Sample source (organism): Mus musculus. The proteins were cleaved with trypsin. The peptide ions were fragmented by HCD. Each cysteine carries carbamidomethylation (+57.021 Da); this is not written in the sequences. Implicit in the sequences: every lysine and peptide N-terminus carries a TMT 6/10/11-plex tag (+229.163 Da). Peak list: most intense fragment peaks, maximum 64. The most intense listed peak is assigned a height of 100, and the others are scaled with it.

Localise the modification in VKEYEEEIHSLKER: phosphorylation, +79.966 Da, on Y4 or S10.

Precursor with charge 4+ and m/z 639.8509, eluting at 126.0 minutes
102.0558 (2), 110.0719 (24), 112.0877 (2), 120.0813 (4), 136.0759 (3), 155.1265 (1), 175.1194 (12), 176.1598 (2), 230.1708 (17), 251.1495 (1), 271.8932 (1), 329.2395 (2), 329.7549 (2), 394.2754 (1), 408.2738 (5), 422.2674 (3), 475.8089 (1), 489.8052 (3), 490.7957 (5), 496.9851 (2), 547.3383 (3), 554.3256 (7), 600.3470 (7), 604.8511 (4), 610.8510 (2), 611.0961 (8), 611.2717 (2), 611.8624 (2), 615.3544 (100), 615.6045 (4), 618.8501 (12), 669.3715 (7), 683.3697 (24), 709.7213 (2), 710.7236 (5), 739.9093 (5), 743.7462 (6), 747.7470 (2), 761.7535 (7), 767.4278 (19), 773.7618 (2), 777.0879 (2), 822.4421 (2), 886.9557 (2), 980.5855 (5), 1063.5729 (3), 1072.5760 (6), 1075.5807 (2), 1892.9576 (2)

What is seen for b5^2+ at 554.3256, b6^2+ at 618.8501 and b7^2+ at 683.3697 fits S10 and does not fit Y4. The peptide is VKEYEEEIHS(+79.97)LKER, with the modification on S10.

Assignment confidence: near certain, 99%
Fragment assignments: 175.1194 y1 | 329.2395 b1 | 408.2738 b3^2+ | 489.8052 b4^2+ | 554.3256 b5^2+ | 618.8501 b6^2+ | 683.3697 b7^2+ | 739.9093 b8^2+ | 422.2674 y5-H3PO4^2+ | 980.5855 y6-H3PO4 | 490.7957 y6-H3PO4^2+ | 547.3383 y7-H3PO4^2+ | 611.8624 y8-H3PO4^2+ | 822.4421 y11-H3PO4^2+ | 886.9557 y12-H3PO4^2+ | 615.3544 prec-H3PO4^4+ | 251.1495 int IH | 102.0558 imm. E | 110.0719 imm. H | 112.0877 imm. R-NH3 | 136.0759 imm. Y | 230.1708 intact tag | 615.6045 prec-H3PO4^4+ 13C